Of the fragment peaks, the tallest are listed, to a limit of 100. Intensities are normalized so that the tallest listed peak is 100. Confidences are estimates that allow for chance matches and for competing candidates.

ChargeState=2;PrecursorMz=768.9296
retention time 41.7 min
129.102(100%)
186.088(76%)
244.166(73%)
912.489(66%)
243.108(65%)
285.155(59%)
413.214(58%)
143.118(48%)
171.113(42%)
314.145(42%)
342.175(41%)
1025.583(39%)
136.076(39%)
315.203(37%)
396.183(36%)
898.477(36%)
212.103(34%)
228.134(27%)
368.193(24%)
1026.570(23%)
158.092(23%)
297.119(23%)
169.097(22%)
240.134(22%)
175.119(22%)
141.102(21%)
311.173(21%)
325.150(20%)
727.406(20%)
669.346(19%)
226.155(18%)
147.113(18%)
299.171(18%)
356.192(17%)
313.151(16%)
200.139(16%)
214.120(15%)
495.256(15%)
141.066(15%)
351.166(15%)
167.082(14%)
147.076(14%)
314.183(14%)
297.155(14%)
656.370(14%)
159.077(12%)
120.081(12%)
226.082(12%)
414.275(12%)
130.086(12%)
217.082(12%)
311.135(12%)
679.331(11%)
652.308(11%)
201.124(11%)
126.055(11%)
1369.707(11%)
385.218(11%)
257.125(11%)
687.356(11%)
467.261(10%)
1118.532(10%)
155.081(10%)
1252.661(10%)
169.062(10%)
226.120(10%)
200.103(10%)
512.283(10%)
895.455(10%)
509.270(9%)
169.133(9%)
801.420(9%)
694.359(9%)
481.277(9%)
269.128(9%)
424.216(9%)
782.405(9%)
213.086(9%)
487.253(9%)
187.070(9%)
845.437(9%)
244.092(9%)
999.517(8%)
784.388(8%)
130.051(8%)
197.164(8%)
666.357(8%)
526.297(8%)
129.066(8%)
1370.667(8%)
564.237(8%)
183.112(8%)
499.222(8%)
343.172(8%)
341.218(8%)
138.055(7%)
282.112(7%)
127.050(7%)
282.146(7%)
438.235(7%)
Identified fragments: 147.11: y1, 244.17: y2, 315.20: y3, 414.28: y4, 656.37: y6, 727.41: y7, 912.49: y9, 171.11: b2, 285.16: b3, 356.19: b4, 413.21: b5, 512.28: b6, 129.10: y1-18, 130.09: y1-17, 226.16: y2-18, 895.46: y9-17, 396.18: b5-17, 495.26: b6-17, 143.12: a2, 385.22: a5, 228.13: internal AGV, 243.11: internal NAG, 257.13: internal GQA, 299.17: internal LGQ, 314.15: internal QAN, 341.22: internal AGVL, 342.18: internal NQV
Top hit: AVNAGVLGQANQVAPK
Reliability: confident, 99%
Formula: C66H113N21O21; Share of listed intensity explained: 46%; Residues the ladder does not order: A1-V2, G8-Q9, N11-Q12

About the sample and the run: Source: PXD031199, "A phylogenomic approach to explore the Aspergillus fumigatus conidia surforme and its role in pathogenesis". Sample conditions: material: conidial surface peptides (trypsin shaving); medium: potato dextrose agar. The proteins had been digested by trypsin. The data come from Q Exactive HF.